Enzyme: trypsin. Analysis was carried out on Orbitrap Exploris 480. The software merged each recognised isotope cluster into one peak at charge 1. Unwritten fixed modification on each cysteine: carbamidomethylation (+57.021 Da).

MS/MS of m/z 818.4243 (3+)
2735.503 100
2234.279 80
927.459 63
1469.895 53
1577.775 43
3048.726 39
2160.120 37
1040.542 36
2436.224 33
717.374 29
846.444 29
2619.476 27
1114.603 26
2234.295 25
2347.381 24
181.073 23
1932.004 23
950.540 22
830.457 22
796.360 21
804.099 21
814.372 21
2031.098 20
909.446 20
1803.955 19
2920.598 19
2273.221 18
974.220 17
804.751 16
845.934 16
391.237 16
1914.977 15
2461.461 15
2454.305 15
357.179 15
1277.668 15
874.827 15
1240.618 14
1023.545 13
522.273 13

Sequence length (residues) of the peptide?
Its length is 20 residues.

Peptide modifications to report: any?
Reportable modification: yes; carbamylation on the N-terminus.

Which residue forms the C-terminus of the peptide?
R (arginine).

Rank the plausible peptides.
[Carbamyl]-HIEVQILGDQYGNILHLYER
Probability: 0.90

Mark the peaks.
y5 = 717.374, y6 = 830.457, y9 = 1114.603, y10 = 1277.668, y13 = 1577.775, y14^2 = 845.934, y15 = 1803.955, y16 = 1932.004, y17 = 2031.098, y18 = 2160.120, y19 = 2273.221, b1 = 181.073, b4 = 522.273, y8-NH3 = 1040.542, y16-NH3 = 1914.977, internal EVQ = 357.179

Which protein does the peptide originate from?
Pyruvate carboxylase, mitochondrial (PC, P11498), residues 244 to 263.

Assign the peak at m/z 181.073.
m/z 181.073 is assigned as b1, that is, the first residue (H), charge 1+.